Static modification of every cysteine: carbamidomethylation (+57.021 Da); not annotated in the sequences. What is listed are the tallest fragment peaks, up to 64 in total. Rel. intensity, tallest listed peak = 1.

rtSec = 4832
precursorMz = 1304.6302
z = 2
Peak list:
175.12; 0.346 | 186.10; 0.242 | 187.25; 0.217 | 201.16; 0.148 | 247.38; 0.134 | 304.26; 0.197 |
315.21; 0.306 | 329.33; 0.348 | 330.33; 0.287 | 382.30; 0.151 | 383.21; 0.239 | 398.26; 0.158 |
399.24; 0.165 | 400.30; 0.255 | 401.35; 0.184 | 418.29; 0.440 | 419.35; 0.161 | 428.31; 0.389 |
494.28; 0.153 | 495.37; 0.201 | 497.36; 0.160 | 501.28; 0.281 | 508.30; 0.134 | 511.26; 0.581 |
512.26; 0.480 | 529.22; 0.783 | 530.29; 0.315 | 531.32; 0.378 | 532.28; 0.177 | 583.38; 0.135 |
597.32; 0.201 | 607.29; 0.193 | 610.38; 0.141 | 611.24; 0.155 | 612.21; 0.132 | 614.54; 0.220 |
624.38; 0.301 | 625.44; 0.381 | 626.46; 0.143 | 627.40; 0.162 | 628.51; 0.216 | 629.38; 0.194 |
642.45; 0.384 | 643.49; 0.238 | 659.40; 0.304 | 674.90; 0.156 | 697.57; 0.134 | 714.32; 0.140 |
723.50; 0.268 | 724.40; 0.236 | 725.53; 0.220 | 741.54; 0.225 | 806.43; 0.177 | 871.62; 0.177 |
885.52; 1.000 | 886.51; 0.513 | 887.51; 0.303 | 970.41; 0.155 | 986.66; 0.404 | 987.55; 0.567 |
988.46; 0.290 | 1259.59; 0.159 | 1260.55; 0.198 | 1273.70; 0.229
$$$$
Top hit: TLNAEIVFVM[Oxidation]SQGTDTPEQLNER [99%]
PTMs: oxidation on M10
Precursor error: -1.1 ppm
Explained intensity: 57%
Backbone bonds with an ion: 14 of 22
Measured neutral mass: 2607.246 Da
Residues whose order the peaks leave open: T1-N3, F8-V9, M10-Q12, G13-D15, P17-E18
Marked peaks: y1 (175.12) | y2 (304.26) | b3 (329.33) | b4-H2O (382.30) | b4-NH3 (383.21) | b4 (400.30) | y3 (418.29) | y3 isotope (419.35) | a5 (501.28) | b5-H2O (511.26) | b5 (529.22) | b5 isotope (530.29) | y4 (531.32) | y4 isotope (532.28) | b6-H2O (624.38) | b6-NH3 (625.44) | b6-NH3 isotope (626.46) | b6 (642.45) | y5 (659.40) | b7-H2O (723.50) | b7 (741.54) | b8-NH3 (871.62) | y7 (885.52) | y7 isotope (886.51) | y8 (986.66) | b9 (987.55) | b9 isotope (988.46) | y11 (1259.59)

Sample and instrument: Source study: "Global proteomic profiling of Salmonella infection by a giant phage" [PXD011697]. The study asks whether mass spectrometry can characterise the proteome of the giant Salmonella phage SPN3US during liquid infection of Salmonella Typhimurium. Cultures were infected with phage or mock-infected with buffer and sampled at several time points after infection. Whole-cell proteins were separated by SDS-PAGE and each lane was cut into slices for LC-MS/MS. Sample details: organism: Salmonella enterica serovar Typhimurium; material: cells; medium: M9CA medium with glucose. Peptides were generated by digestion with trypsin. Instrument = Orbitrap Fusion Lumos. Expect fragment mass errors of up to 0.5 m/z.